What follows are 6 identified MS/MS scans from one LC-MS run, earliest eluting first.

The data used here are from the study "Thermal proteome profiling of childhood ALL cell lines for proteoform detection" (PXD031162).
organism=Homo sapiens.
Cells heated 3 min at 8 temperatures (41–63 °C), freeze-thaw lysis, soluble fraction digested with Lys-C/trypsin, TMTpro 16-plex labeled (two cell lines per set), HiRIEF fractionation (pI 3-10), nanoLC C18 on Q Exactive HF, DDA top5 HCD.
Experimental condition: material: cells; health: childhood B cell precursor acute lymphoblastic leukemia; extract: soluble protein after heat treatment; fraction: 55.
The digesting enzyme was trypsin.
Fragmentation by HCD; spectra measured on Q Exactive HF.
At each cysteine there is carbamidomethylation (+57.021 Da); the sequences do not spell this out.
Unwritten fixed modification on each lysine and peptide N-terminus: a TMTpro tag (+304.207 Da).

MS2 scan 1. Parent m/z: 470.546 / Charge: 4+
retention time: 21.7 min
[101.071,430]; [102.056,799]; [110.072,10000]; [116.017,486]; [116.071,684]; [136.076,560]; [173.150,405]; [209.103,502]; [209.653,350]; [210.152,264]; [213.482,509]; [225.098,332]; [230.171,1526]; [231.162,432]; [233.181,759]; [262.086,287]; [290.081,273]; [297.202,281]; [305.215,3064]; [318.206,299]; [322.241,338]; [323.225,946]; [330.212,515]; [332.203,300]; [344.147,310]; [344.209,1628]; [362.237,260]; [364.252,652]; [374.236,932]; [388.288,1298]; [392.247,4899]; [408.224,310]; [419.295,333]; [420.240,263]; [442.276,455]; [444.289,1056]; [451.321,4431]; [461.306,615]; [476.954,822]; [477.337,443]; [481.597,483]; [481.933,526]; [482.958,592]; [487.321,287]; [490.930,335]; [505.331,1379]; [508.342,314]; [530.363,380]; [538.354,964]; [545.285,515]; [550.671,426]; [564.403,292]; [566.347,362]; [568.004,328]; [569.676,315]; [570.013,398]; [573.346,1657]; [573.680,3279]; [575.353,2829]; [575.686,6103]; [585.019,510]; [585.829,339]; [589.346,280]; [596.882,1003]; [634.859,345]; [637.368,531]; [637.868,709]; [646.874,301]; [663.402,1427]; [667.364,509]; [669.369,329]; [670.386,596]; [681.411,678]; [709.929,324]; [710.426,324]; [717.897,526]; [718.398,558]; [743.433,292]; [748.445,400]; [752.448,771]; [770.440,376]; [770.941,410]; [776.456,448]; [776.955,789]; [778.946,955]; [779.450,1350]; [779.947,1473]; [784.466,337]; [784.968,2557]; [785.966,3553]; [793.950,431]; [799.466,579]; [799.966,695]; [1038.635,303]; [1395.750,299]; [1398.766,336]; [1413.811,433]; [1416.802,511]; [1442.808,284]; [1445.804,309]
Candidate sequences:
1. RPEPKPDK (confidence 0.90)
Elemental formula: C66[13C]21H146N16[15N]6O22
Source protein: SH3 and PX domain-containing protein 2B (SH3PXD2B, A1X283)
Location: 577-584
Peak labels: y1 (451.321), y2 (566.347), y3 (663.402), y3 2+ (332.203), y5 2+ (596.882), y7 2+ (709.929), b1 2+ (231.162), b3 2+ (344.209), b4 (784.466), b7 3+ (476.954), b3-NH3 (670.386), imm E (102.056), cleaved tag (305.215), y7 2+ iso1 (710.426)

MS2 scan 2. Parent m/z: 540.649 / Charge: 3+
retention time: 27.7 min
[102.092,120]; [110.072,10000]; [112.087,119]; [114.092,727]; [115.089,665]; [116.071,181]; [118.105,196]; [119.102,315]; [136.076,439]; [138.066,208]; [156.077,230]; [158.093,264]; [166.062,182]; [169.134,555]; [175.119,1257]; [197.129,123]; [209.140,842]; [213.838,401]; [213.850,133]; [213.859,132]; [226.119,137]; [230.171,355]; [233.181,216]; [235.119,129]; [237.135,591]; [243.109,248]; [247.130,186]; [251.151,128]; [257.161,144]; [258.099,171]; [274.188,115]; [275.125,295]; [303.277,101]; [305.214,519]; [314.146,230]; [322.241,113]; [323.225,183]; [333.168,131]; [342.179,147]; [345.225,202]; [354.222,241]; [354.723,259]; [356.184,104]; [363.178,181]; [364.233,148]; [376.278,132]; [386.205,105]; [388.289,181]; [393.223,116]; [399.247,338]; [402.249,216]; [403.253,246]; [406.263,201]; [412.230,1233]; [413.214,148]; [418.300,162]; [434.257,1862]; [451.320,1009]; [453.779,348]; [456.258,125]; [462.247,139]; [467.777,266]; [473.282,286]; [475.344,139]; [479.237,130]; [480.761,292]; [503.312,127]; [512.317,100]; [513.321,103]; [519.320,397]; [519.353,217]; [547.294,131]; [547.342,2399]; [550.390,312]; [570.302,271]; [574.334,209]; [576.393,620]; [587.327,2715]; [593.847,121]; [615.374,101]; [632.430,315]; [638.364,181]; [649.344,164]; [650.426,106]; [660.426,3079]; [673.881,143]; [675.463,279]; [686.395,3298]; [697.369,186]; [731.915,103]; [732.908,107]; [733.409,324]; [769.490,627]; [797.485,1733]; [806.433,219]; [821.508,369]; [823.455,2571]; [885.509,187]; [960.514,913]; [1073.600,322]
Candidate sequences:
1. EILHHVNQAVR (confidence 0.99)
Elemental formula: C65[13C]7H119N21[15N]2O19
Source protein: Rho guanine nucleotide exchange factor 1 (ARHGEF1, Q92888)
Location: 597-607
Peak labels: y1 (175.119), y2 (274.188), y3 (345.225), y4 (473.282), y5 (587.327), y6 (686.395), y7 (823.455), y7 2+ (412.230), y8 (960.514), y8 2+ (480.761), y9 (1073.600), y10 2+ (593.847), b1 (434.257), b2 (547.342), b3 (660.426), b4 (797.485), b4 2+ (399.247), b5 2+ (467.777), b7 2+ (574.334), b8 2+ (638.364), b9 2+ (673.881), y1-NH3 (158.093), y2-NH3 (257.161), y4-NH3 (456.258), y5-NH3 (570.302), y7-NH3 (806.433), a1 (406.263), a2 (519.353), a3 (632.430), a4 (769.490), internal HV-CO (209.140), internal HV (237.135), internal NQ (243.109), internal HH-CO (247.130), internal LH (251.151), internal HH (275.125), internal NQA (314.146), internal VNQ (342.179), internal ILH (364.233), internal VNQA (413.214), internal HVNQ (479.237), imm H (110.072), imm R-NH3 (112.087), cleaved tag (305.214)

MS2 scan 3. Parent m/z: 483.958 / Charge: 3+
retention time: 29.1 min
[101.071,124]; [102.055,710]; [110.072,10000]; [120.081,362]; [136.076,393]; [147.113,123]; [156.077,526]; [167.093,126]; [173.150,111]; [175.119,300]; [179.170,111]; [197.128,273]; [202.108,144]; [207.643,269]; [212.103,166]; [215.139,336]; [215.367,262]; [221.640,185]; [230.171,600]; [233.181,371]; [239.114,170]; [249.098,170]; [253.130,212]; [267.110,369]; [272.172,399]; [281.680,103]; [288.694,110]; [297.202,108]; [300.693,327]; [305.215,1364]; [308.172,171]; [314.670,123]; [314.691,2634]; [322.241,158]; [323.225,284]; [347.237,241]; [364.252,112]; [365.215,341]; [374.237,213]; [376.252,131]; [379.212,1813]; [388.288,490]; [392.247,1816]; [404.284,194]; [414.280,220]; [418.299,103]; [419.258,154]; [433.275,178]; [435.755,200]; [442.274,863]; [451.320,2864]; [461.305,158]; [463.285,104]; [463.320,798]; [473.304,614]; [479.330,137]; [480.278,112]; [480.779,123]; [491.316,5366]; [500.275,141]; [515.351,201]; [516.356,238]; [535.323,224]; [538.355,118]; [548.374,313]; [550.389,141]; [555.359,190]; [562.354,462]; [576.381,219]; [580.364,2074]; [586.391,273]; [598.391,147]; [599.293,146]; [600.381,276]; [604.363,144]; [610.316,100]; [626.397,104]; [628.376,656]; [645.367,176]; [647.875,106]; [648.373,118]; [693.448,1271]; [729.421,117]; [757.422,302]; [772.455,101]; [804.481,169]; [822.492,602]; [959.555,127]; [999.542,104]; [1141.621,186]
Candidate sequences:
1. SVHELEK (confidence 0.99)
Elemental formula: C52[13C]14H110N12[15N]4O19
Source protein: Myosin-9 (MYH9, P35579)
Location: 1519-1525
Peak labels: y1 (451.320), y2 (580.364), y3 (693.448), y4 (822.492), y5 (959.555), y5 2+ (480.278), b1 (392.247), b2 (491.316), b3 (628.376), b3 2+ (314.691), b4 (757.422), b4 2+ (379.212), b5 2+ (435.755), b6 (999.542), b6 2+ (500.275), y2-H2O (562.354), y2-H2O 2+ (281.680), y4-H2O (804.481), b2-H2O (473.304), a1 (364.252), a2 (463.320), a3 (600.381), a4 (729.421), internal HE-CO (239.114), internal HE-H2O (249.098), internal HE (267.110), imm E (102.055), imm H (110.072), cleaved tag (305.215), y5 2+ iso1 (480.779)

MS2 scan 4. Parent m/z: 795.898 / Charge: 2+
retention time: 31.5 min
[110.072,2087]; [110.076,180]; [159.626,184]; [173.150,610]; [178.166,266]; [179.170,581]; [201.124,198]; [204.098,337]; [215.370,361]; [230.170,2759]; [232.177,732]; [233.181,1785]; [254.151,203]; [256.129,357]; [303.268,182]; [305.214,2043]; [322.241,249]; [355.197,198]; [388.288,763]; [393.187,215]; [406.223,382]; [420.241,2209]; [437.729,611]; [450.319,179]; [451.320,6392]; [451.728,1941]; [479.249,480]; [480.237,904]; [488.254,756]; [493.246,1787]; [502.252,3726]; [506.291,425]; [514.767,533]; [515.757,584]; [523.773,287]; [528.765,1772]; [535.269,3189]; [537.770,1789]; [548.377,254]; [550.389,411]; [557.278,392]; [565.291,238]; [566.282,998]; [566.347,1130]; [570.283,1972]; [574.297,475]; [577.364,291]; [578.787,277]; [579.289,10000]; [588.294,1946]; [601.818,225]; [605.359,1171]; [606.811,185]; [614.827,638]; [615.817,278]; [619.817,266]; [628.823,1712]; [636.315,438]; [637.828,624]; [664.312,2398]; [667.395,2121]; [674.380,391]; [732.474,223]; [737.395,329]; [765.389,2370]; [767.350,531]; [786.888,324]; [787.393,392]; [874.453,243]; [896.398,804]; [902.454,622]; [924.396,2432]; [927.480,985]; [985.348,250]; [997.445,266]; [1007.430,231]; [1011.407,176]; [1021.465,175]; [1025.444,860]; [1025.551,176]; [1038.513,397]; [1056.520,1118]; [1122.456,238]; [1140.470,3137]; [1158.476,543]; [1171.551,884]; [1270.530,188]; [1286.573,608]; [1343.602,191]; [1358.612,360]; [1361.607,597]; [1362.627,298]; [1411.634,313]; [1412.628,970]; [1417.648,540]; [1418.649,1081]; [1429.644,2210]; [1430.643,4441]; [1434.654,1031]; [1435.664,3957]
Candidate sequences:
1. DDEMETDK (confidence 0.99)
Elemental formula: C53[13C]14H109N11[15N]4O26S
Source protein: Proteasome activator complex subunit 2 (PSME2, Q9UL46)
Location: 75-82
Peak labels: y1 (451.320), y2 (566.347), y3 (667.395), y5 (927.480), y6 (1056.520), y6 2+ (528.765), y7 (1171.551), b1 (420.241), b2 (535.269), b3 (664.312), b5 (924.396), b6 (1025.444), b7 (1140.470), y6-H2O (1038.513), b6-H2O (1007.430), b7-H2O (1122.456), a3 (636.315), a5 (896.398), a6 (997.445), precursor-H2O 2+ (786.888), cleaved tag (305.214), precursor-H2O 2+ iso1 (787.393)

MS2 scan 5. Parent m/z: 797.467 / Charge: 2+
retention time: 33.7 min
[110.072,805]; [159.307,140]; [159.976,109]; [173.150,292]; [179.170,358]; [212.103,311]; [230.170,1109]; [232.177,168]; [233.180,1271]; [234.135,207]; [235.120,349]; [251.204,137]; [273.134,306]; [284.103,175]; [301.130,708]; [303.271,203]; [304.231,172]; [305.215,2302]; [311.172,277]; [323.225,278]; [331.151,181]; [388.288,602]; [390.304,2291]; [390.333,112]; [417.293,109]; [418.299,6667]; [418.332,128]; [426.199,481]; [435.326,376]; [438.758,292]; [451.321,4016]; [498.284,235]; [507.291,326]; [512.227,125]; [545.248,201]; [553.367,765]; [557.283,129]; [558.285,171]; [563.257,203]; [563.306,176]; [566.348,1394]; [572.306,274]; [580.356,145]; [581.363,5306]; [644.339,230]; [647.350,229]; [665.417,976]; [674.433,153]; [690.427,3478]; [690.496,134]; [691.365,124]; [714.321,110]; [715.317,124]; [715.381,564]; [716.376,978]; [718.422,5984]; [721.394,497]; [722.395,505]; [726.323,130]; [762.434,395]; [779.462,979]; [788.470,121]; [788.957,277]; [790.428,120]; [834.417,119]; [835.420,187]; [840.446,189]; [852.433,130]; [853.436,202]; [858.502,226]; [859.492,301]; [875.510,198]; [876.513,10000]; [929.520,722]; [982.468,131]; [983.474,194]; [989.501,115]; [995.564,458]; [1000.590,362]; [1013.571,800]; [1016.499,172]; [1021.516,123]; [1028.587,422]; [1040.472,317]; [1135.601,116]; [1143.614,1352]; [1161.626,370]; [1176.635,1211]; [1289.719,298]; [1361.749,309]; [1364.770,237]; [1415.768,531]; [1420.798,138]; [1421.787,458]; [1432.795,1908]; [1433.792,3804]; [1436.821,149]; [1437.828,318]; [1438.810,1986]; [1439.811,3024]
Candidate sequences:
1. IYHPNVDK (confidence 0.99)
Elemental formula: C61[13C]14H118N14[15N]4O19
Peak labels: y1 (451.321), y2 (566.348), y3 (665.417), y4 (779.462), y5 (876.513), y5 2+ (438.758), y6 (1013.571), y6 2+ (507.291), y7 (1176.635), b1 (418.299), b2 (581.363), b3 (718.422), b5 (929.520), b6 (1028.587), b7 (1143.614), b7 2+ (572.306), y4-NH3 (762.434), y5-H2O (858.502), y5-NH3 (859.492), y6-H2O (995.564), y6-H2O 2+ (498.284), b7-H2O 2+ (563.306), a1 (390.304), a2 (553.367), a3 (690.427), a6 (1000.590), precursor-NH3 2+ (788.957), internal PN (212.103), internal HP (235.120), internal YH-CO (273.134), internal YH (301.130), internal PNV (311.172), internal PNVD (426.199), internal YHPN (512.227), imm H (110.072), cleaved tag (305.215)

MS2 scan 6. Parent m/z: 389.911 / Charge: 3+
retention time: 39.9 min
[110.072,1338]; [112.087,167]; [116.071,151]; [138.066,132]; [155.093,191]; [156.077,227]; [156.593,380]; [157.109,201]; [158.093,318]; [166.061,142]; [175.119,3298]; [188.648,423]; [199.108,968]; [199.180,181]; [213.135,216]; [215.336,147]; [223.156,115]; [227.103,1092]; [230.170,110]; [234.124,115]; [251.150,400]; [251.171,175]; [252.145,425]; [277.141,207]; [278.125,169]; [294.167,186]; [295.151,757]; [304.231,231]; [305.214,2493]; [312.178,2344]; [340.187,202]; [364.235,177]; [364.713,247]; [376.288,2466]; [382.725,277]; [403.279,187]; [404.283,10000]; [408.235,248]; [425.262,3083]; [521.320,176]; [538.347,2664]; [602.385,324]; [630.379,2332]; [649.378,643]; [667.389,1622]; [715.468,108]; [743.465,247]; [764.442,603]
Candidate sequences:
1. VPELLHR (confidence 0.99)
Elemental formula: C47[13C]7H91N13[15N]2O13
Source protein: Proteasome activator complex subunit 4 (PSME4, Q14997)
Location: 1479-1485
Peak labels: y1 (175.119), y2 (312.178), y2 2+ (156.593), y3 (425.262), y3 2+ (213.135), y4 (538.347), y5 (667.389), y6 (764.442), y6 2+ (382.725), b1 (404.283), b3 (630.379), b4 (743.465), y1-H2O (157.109), y1-NH3 (158.093), y2-H2O (294.167), y2-NH3 (295.151), y3-NH3 (408.235), y4-NH3 (521.320), y5-H2O (649.378), a1 (376.288), a3 (602.385), a4 (715.468), internal PE-CO (199.108), internal LH-CO (223.156), internal PE (227.103), internal LH (251.150), internal PEL (340.187), internal LLH (364.235), imm H (110.072), imm R-NH3 (112.087), cleaved tag (305.214)